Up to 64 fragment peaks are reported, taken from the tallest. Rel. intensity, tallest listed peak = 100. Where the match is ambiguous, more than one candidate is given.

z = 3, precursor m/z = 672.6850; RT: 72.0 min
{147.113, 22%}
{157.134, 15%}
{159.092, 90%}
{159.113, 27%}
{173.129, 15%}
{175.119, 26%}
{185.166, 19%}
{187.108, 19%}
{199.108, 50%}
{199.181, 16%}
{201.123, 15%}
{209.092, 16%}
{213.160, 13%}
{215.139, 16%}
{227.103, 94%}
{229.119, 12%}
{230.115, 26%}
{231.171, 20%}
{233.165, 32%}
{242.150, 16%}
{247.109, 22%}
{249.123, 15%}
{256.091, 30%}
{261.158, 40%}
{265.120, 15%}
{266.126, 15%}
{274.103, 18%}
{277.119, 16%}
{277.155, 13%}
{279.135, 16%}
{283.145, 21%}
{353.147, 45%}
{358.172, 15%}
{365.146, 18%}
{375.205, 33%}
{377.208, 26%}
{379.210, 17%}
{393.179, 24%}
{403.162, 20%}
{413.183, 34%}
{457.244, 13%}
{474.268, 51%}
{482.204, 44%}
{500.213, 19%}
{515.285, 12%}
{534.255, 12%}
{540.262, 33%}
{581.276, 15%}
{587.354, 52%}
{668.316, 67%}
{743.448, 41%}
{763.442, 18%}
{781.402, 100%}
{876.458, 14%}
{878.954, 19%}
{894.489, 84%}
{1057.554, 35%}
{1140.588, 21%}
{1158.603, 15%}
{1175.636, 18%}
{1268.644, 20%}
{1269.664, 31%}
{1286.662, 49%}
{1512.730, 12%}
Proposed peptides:
1. MSALHQIIYTQPEWSVL (very high, 99%)
Mods: none; Calculated mass: 2015.0186 Da; Error: +7.2 ppm; Cleavages seen: 8 of 16; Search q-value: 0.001; Cleavage: one end was not made by the enzyme; Residues the ladder does not order: M1-H5, P12-S15, V16-L17
Peak identities:
231.171,y2+ +VL
540.262,b5+
668.316,b6+ +Q
781.402,b7+ +I
894.489,b8+ +I
1057.554,b9+ +Y
1158.603,b10+ +T
1286.662,b11+ +Q
213.160,y2-H2O+
1140.588,b10-H2O+
1268.644,b11-H2O+
379.210,internal LHQ
393.179,internal YTQ
403.162,internal EWS
413.183,internal PEW
500.213,internal PEWS
159.092,immonium W

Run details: The sample was digested using trypsin. For these spectra the fragmentation method was HCD.